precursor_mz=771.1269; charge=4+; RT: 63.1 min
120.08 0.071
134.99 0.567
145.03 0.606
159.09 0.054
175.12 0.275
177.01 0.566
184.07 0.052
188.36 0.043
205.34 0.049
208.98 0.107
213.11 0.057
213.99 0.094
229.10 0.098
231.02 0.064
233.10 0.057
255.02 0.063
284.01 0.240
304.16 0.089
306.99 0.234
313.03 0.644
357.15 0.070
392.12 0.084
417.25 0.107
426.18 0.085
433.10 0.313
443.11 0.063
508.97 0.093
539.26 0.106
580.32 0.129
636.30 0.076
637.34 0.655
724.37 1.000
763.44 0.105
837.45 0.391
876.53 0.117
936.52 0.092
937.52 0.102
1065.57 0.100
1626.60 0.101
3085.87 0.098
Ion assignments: [(724.37, "y6"), (637.34, "y5"), (837.45, "y7"), (175.12, "y1"), (580.32, "y4"), (417.25, "y3"), (539.26, "b5-H2O"), (937.52, "y8 M+1"), (1065.57, "y9"), (229.10, "b2"), (936.52, "y8"), (304.16, "y2"), (426.18, "b4-H2O"), (120.08, "imm(F)"), (357.15, "b3")]
Hits: {"NNQSIIFENNQADLENATEVLSGYLER": 0.90}
Modifications: none
Matched intensity: 43%
Backbone bonds with an ion: 11 of 26
Order not fixed by the main ion series: S4-T18

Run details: The origin of the sample is Homo sapiens. The proteins were cleaved with trypsin. Which fragmentation method? HCD.